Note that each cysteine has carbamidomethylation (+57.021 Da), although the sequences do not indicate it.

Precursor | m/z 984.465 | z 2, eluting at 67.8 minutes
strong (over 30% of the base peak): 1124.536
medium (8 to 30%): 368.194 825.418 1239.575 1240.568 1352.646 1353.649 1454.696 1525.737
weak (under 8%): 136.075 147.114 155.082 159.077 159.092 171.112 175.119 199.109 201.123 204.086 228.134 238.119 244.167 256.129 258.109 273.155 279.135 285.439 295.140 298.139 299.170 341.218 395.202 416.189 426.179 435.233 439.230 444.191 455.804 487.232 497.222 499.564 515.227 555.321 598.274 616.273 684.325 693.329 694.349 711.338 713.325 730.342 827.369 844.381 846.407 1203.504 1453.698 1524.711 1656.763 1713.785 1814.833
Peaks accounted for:
y2 279.135
y3 435.233
y6 825.418
y9 1124.536
y10 1239.575
y11 1352.646
y12 1453.698
y13 1524.711
b2 155.082
b3 256.129
b5 444.191
b6 515.227
b7 616.273
b9 844.381
b3-H2O 238.119
b4-H2O 295.140
b5-H2O 426.179
b6-H2O 497.222
b7-H2O 598.274
b8-H2O 711.338
a3 228.134
a6 487.232
int. TG 159.077
int. PT-CO 171.112
int. PT 199.109
Y immonium 136.075
y10 13C 1240.568
y11 13C 1353.649
Best candidate: GPTGMATLDPSDLNYRPY (prob. 0.99)
Modifications: none
Elemental formula: C86H130N22O29S
Calculated mass: 1966.9095 Da
Intensity explained: 65%
Cleavages seen: 10 of 17
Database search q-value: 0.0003
Taxon: Sordaria macrospora
Order taken from the database: G1-P2, G4-M5, P10-D12, L13-Y15, P17-Y18

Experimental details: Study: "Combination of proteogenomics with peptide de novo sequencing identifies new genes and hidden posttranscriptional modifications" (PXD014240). The sample was prepared from Sordaria macrospora. Conditions of this sample: strain: R19027 (wild type); genotype: wild type; genome: PRJNA391581; material: mycelium; time: 7 days; medium: BMM liquid medium; method: trypsin digestion, pH 8. Cleavage enzyme: trypsin.